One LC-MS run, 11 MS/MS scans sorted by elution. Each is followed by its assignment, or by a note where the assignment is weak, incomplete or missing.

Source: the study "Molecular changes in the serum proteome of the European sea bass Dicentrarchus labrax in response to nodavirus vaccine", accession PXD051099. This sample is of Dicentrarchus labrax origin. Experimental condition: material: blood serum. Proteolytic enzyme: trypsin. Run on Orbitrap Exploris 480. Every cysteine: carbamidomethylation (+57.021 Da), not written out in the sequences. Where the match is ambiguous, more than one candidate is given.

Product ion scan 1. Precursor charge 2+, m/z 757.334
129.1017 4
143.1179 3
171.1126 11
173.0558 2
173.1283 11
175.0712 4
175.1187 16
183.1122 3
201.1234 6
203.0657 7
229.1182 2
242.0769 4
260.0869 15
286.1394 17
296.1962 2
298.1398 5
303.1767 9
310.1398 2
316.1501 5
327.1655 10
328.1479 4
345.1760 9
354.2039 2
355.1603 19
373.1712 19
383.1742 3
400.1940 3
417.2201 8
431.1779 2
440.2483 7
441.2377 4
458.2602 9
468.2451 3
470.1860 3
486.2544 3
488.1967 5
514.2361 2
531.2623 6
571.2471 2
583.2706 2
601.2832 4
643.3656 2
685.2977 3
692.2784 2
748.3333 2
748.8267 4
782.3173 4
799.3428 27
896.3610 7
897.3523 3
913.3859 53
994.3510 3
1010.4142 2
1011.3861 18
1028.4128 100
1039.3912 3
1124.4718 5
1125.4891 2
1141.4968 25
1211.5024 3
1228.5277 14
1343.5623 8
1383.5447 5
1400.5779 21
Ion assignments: {"y1 +R": 175.1187, "y2 +Q": 303.1767, "y3 +N": 417.2201, "y4 +N": 531.2623, "y6 +GN(-17.03)": 685.2977, "y7 +N": 799.3428, "y8 +N": 913.3859, "y9 +D": 1028.4128, "y10 +L": 1141.4968, "y10++": 571.2471, "y11 +S": 1228.5277, "y12 +D": 1343.5623, "y13 +G": 1400.5779, "b2 +IG": 171.1126, "b3 +D": 286.1394, "b4 +S": 373.1712, "b5 +L": 486.2544, "b6 +D": 601.2832, "y3-NH3": 400.1940, "y4-NH3": 514.2361, "y7-NH3": 782.3173, "y8-NH3": 896.3610, "y9-NH3": 1011.3861, "y10-NH3": 1124.4718, "y13-NH3": 1383.5447, "y13-NH3++": 692.2784, "b4-H2O": 355.1603, "b5-H2O": 468.2451, "b6-H2O": 583.2706, "a2": 143.1179, "a4": 345.1760, "a5": 458.2602, "precursor-H2O++": 748.3333, "precursor-NH3++": 748.8267, "int GD": 173.0558, "int SL-CO": 173.1283, "int DS-CO": 175.0712, "int SL-H2O": 183.1122, "int SL": 201.1234, "int DS": 203.0657, "int LD": 229.1182, "int GDS-H2O": 242.0769, "int GDS": 260.0869, "int DSL-H2O": 298.1398, "int DSL": 316.1501, "int DSLD": 431.1779}
Proposed peptide: IGDSLDNNGN(-17.03)NNQR, 0.50; else IGDSLDNN(-17.03)GNNNQR, 0.15; else anything else, 0.35
Precursor neutral mass: 1512.653 Da

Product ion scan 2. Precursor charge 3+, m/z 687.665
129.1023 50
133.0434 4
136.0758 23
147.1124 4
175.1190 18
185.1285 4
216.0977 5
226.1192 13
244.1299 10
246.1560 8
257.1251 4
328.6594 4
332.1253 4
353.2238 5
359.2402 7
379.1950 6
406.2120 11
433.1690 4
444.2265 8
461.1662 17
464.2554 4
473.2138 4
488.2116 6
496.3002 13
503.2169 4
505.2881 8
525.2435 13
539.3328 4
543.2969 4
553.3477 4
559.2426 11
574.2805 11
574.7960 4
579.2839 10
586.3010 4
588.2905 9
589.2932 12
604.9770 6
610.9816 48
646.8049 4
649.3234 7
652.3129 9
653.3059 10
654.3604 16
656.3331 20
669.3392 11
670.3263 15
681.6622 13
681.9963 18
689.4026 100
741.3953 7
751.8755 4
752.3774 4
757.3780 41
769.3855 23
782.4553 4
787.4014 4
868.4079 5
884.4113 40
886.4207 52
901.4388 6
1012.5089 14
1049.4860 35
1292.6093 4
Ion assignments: {"y1 +R": 175.1190, "y2 +A": 246.1560, "y3 +L": 359.2402, "y4 +H": 496.3002, "y5 +C": 656.3331, "y6 +T": 757.3780, "y6++": 379.1950, "y7 +E": 886.4207, "y8 +Y": 1049.4860, "y8++": 525.2435, "y9++ +K": 589.2932, "y10 +D": 1292.6093, "y10++": 646.8049, "y12++ +PI": 751.8755, "y13++ +A": 787.4014, "y15+++ +TR": 610.9816, "y16+++ +N(+0.98)": 649.3234, "b4": 488.2116, "b5 +A": 559.2426, "b7 +PI": 769.3855, "b8 +D": 884.4113, "b9 +K": 1012.5089, "b10++ +Y": 588.2905, "y7-H2O": 868.4079, "b10-H2O++": 579.2839, "a7": 741.3953, "precursor-H2O+++": 681.6622, "precursor-NH3+++": 681.9963, "int LA": 185.1285, "int DK": 244.1299, "immonium C(cam)": 133.0434, "immonium Y": 136.0758, "y12++ isotope": 752.3774}
Proposed peptide: DN(+0.98)TRAPIDKYETCHLAR, 0.95
Chemical formula: C86H137N27O30S
Calculated mass: 2059.9745 Da
Precursor neutral mass: 2059.973 Da

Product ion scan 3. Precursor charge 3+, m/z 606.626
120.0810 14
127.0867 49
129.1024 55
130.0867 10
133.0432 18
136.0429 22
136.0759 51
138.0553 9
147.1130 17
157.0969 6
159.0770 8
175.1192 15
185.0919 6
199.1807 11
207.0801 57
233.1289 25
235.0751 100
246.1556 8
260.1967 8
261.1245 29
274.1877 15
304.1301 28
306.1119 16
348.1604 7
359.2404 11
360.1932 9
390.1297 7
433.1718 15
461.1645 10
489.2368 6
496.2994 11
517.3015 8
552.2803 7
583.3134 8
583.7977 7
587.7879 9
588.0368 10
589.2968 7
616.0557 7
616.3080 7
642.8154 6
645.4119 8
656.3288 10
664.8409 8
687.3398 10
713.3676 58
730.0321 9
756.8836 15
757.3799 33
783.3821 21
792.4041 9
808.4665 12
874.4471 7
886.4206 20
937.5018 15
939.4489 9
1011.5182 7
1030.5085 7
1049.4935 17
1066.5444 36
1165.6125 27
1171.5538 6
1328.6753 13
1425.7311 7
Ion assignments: {"y1 +K": 147.1130, "y2 +L": 260.1967, "y4 +EQ": 517.3015, "y7 +EYK": 937.5018, "y8 +E": 1066.5444, "y9 +V": 1165.6125, "y9++": 583.3134, "y10 +Y": 1328.6753, "y10++": 664.8409, "y11 +P": 1425.7311, "y11++": 713.3676, "y12++ +S": 756.8836, "y13++ +A": 792.4041, "b2 +AM(+31.99)": 235.0751, "b3 +A": 306.1119, "y1-H2O": 129.1024, "y1-NH3": 130.0867, "y10-NH3++": 656.3288, "a2": 207.0801, "int SP-CO": 157.0969, "int AS": 159.0770, "int SP": 185.0919, "int PY-CO": 233.1289, "int PY": 261.1245, "int PYV": 360.1932, "int PYVE": 489.2368, "immonium Y": 136.0759}
Proposed peptide: AM(+31.99)ASPYVEEYKEQLK, 0.85; else anything else, 0.15
Chemical formula: C80H124N18O28S
Calculated mass: 1816.8553 Da
Precursor neutral mass: 1816.856 Da

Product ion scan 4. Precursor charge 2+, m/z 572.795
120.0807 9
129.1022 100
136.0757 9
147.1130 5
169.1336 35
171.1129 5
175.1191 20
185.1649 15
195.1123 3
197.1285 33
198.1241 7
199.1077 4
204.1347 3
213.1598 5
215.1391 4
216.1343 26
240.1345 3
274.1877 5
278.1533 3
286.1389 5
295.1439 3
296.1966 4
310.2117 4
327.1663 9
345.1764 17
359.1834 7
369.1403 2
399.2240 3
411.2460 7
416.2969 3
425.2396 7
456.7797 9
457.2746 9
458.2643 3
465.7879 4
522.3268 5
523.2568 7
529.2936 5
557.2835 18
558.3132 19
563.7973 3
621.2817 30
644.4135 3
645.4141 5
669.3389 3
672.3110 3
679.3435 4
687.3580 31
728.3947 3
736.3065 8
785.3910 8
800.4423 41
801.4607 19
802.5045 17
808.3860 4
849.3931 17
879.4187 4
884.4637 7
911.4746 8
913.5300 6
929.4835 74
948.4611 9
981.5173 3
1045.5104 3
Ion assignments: {"y1 +R": 175.1191, "y4 +PM(+15.99)W(+15.99)": 621.2817, "y5 +D": 736.3065, "y6 +L": 849.3931, "y7 +V": 948.4611, "y8 +P": 1045.5104, "y8++": 523.2568, "b2 +VP": 197.1285, "b3 +V": 296.1966, "y2-H2O": 359.1834, "y4-CH4SO": 557.2835, "y5-CH4SO": 672.3110, "y6-CH4SO": 785.3910, "y7-CH4SO": 884.4637, "y8-CH4SO": 981.5173, "a2": 169.1336, "int PVL": 310.2117, "int PVLD": 425.2396}
Proposed peptide: VPVLDPM(+15.99)W(+15.99)R, 0.70; else anything else, 0.30
Precursor neutral mass: 1143.575 Da

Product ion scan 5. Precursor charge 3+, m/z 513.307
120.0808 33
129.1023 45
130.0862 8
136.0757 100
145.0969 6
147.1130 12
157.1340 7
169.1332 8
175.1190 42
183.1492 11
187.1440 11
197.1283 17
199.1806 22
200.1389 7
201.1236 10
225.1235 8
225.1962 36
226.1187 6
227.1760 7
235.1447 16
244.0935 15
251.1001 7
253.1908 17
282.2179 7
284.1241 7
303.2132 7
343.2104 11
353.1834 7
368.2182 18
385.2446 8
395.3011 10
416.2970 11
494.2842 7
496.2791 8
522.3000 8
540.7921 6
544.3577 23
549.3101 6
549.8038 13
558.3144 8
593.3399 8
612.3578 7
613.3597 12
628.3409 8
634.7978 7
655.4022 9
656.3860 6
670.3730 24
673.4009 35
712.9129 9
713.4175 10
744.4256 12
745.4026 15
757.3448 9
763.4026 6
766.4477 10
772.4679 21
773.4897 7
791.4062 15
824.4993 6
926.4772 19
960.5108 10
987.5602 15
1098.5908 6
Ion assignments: {"y1 +R": 175.1190, "y2 +K": 303.2132, "y3 +L": 416.2970, "y4 +Q": 544.3577, "y5 +E": 673.4009, "y6 +V": 772.4679, "y8 +SQ": 987.5602, "y8++": 494.2842, "y9++ +Q": 558.3144, "y12++ +IT(-18.01)L": 712.9129, "b2 +II": 227.1760, "b7": 766.4477, "y3-NH3++": 200.1389, "y9-NH3": 1098.5908, "y9-H2O++": 549.3101, "y9-NH3++": 549.8038, "a2": 199.1806, "a3": 282.2179, "y12++ isotope": 713.4175}
Proposed peptide: IIT(-18.01)LQSQVEQLKR, 0.90
Chemical formula: C68H120N20O20
Calculated mass: 1536.8988 Da
Precursor neutral mass: 1536.899 Da

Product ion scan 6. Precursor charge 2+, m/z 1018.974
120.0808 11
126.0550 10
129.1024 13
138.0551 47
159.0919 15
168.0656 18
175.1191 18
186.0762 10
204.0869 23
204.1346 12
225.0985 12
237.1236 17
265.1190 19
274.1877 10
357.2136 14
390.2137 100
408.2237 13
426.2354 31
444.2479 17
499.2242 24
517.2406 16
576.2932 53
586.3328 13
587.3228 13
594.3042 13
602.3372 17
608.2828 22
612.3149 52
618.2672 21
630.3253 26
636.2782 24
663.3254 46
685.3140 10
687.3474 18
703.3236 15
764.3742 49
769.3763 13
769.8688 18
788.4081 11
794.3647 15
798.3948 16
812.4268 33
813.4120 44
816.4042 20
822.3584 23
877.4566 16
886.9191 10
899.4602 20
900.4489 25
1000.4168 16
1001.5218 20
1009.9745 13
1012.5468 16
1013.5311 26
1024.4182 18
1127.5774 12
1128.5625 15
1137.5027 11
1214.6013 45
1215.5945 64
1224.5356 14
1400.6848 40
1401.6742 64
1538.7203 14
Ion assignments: {"y1 +R": 175.1191, "y2 +V": 274.1877, "y5 +SPQ(+0.98)": 587.3228, "y7 +PE": 813.4120, "y8 +S": 900.4489, "y9 +L": 1013.5311, "y10 +D": 1128.5625, "y11 +S": 1215.5945, "y12 +W": 1401.6742, "y13 +H": 1538.7203, "y13++": 769.8688, "y15++ +FS": 886.9191, "b2 +TY": 265.1190, "b4 +FS": 499.2242, "b5 +H": 636.2782, "b6 +W": 822.3584, "b8 +SD": 1024.4182, "b9 +L": 1137.5027, "b10 +S": 1224.5356, "b5-H2O": 618.2672, "a2": 237.1236, "a5": 608.2828, "a6": 794.3647, "precursor-H2O++": 1009.9745, "immonium F": 120.0808, "immonium W": 159.0919}
Proposed peptide: TYFSHWSDLSPESPQ(+0.98)VR, 0.90
Chemical formula: C92H129N23O30
Calculated mass: 2035.9276 Da
Precursor neutral mass: 2035.933 Da

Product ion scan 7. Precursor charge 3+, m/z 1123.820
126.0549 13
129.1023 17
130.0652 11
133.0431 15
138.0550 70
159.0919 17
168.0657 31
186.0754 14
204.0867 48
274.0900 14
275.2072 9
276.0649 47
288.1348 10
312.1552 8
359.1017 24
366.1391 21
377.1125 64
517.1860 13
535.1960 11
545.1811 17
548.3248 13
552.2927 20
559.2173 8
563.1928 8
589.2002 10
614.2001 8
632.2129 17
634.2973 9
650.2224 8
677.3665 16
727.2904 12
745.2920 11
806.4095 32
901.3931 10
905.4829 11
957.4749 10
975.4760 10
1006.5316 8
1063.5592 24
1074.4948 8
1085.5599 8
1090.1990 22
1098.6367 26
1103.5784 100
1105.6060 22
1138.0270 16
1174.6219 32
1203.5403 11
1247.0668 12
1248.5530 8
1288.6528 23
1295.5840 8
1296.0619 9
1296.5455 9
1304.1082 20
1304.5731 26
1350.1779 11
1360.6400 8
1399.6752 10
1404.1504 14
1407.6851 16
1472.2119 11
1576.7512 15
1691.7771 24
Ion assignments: {"y2 +KK": 275.2072, "y4 +CL": 548.3248, "y5 +E": 677.3665, "y6 +E": 806.4095, "y7 +V": 905.4829, "y8 +T": 1006.5316, "y9 +P": 1103.5784, "y9++": 552.2927, "y10 +A": 1174.6219, "y11 +N": 1288.6528, "y13 +CQ": 1576.7512, "y14 +D": 1691.7771, "y21++": 1138.0270, "y22++ +M": 1203.5403, "y23++ +S": 1247.0668, "y25++ +IN": 1360.6400, "y26++ +S": 1404.1504, "b2 +CD": 276.0649, "b3 +T": 377.1125, "b4 +W": 563.1928, "b5 +S": 650.2224, "y1-H2O": 129.1023, "y9-H2O": 1085.5599, "y12-NH3": 1399.6752, "y24-NH3++": 1295.5840, "b3-H2O": 359.1017, "b4-H2O": 545.1811, "b5-H2O": 632.2129, "b6-H2O": 745.2920, "a1": 133.0431, "a4": 535.1960, "int TW": 288.1348, "immonium W": 159.0919}
Proposed peptide: CDTWSINSMGADGT(-18.01)TVDCQNAPTVEECLKK, 0.35; else CDTWSINSMGADGTT(-18.01)VDCQNAPTVEECLKK, 0.35; else CDTWSINSMGAD(-18.01)GTTVDCQNAPTVEECLKK, 0.20; else anything else, 0.10
Precursor neutral mass: 3368.438 Da

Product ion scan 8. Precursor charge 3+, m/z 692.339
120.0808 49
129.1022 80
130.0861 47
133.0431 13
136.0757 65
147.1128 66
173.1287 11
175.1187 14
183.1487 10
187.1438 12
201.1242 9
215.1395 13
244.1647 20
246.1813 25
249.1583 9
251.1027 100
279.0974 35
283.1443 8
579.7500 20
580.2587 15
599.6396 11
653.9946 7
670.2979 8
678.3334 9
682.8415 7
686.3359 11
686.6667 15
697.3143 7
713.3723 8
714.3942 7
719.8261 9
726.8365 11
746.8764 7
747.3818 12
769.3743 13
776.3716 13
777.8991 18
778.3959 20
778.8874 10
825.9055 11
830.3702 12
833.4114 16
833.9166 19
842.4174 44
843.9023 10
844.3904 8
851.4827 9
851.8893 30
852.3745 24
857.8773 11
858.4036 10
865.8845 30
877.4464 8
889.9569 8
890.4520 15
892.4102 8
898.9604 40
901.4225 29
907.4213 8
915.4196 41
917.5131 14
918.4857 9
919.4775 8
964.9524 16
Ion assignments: {"y1 +K": 147.1128, "y2 +V": 246.1813, "y3++ +V": 173.1287, "y7": 858.4036, "y12++": 713.3723, "y13++ +E": 777.8991, "y14++ +E": 842.4174, "y15++ +I": 898.9604, "y15+++": 599.6396, "y16+++ +Y": 653.9946, "b2 +DY": 279.0974, "b13++": 830.3702, "b14++ +A": 865.8845, "b15++ +V": 915.4196, "b16++ +V": 964.9524, "y1-H2O": 129.1022, "y1-NH3": 130.0861, "y14-H2O++": 833.4114, "y15-H2O++": 889.9569, "y15-NH3++": 890.4520, "a2": 251.1027, "precursor-H2O+++": 686.3359, "precursor-NH3+++": 686.6667, "immonium F": 120.0808, "immonium Y": 136.0757, "y13++ isotope": 778.3959, "y14-H2O++ isotope": 833.9166}
Proposed peptide: DYIEELQTKPEFQAVVK and a calcium ion in place of two protons (+37.947 Da), position not fixed by the fragments, 0.90
Precursor neutral mass: 2073.995 Da

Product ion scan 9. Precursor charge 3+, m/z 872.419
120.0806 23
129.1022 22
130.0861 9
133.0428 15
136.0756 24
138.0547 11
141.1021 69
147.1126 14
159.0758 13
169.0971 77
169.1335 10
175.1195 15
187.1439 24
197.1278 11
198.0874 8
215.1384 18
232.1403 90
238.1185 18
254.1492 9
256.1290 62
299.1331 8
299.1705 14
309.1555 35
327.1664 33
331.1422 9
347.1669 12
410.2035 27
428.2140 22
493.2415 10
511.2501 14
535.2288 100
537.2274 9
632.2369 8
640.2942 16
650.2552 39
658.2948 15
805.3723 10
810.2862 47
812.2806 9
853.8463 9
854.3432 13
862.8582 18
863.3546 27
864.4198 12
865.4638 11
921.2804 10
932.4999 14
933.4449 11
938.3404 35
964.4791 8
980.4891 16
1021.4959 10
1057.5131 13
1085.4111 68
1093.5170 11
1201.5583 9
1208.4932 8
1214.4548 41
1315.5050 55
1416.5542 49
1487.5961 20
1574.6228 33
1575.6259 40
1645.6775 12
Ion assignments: {"y1 +K": 147.1126, "y8": 865.4638, "y9 +N(+0.98)": 980.4891, "y18++": 964.4791, "y19++ +N": 1021.4959, "b2 +IT": 215.1384, "y1-H2O": 129.1022, "y1-NH3": 130.0861, "b2-H2O": 197.1278, "b3-H2O": 254.1492, "a2": 187.1439, "immonium F": 120.0806, "immonium C(cam)": 133.0428}
Proposed peptide: ITGCAANSGMNIAVM(+15.99)KN(+0.98)GVNMFAVK, 0.60; else ITGCAANSGM(+15.99)NIAVMKN(+0.98)GVNMFAVK, 0.25; else anything else, 0.15
Precursor neutral mass: 2614.235 Da

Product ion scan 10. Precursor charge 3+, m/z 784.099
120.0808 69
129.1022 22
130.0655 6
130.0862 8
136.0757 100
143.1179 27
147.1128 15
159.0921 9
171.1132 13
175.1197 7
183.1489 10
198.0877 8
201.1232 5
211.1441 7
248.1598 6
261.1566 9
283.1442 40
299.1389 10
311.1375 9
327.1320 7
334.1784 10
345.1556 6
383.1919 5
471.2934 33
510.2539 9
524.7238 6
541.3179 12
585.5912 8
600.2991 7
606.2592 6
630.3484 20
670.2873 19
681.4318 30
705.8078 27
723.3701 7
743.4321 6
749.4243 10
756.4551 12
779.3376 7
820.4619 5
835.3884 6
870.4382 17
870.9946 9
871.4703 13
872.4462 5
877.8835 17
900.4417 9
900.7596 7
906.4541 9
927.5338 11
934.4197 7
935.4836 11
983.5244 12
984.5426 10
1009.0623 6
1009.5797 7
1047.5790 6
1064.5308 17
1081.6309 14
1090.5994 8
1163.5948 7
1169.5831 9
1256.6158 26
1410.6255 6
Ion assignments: {"y1 +K": 147.1128, "y3 +GG": 261.1566, "y5 +PL": 471.2934, "y7 +PL": 681.4318, "y14++": 756.4551, "y16++ +NN(+0.98)": 870.9946, "y17++ +L": 927.5338, "y18++ +Y": 1009.0623, "y19++ +Y": 1090.5994, "b2 +AV": 171.1132, "b3 +Y": 334.1784, "y1-H2O": 129.1022, "y1-NH3": 130.0862, "a2": 143.1179, "int IP-CO": 183.1489, "int IP": 211.1441, "immonium F": 120.0808, "immonium Y": 136.0757}
Proposed peptide: AVYYLNN(+0.98)ERFTIAIPLPLGGK, 0.55; else AVYYLN(+0.98)NERFTIAIPLPLGGK, 0.35
Precursor neutral mass: 2349.275 Da

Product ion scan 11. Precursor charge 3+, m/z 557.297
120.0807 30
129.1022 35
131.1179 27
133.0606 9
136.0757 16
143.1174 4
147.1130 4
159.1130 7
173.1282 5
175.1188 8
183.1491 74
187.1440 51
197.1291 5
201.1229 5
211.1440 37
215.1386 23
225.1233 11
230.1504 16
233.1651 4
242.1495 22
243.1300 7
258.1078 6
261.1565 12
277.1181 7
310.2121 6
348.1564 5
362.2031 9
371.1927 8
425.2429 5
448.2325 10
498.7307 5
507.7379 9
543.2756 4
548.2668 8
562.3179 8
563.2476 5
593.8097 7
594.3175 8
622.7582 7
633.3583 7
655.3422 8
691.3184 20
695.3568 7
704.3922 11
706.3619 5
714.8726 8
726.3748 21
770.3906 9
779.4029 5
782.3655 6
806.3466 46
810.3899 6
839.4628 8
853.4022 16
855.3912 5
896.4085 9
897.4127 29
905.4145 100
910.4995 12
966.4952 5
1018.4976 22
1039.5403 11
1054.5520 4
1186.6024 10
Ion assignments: {"y1 +N": 133.0606, "y2 +K": 261.1565, "y3 +T": 362.2031, "y5 +SI": 562.3179, "y6 +A": 633.3583, "y7 +A": 704.3922, "y10 +E(+21.98)AI": 1039.5403, "y11 +F": 1186.6024, "y11++": 593.8097, "y13++ +EI": 714.8726, "b2 +LQ": 242.1495, "b3 +E": 371.1927, "b6 +IFE(+21.98)": 782.3655, "b7 +A": 853.4022, "b8 +I": 966.4952, "y13-NH3++": 706.3619, "y14-NH3++": 770.3906, "b2-NH3": 225.1233, "immonium F": 120.0807}
Proposed peptide: LQEIFEAIAASITKN with a sodium ion in place of a proton (+21.982 Da); the site is not settled, 0.90
Precursor neutral mass: 1668.869 Da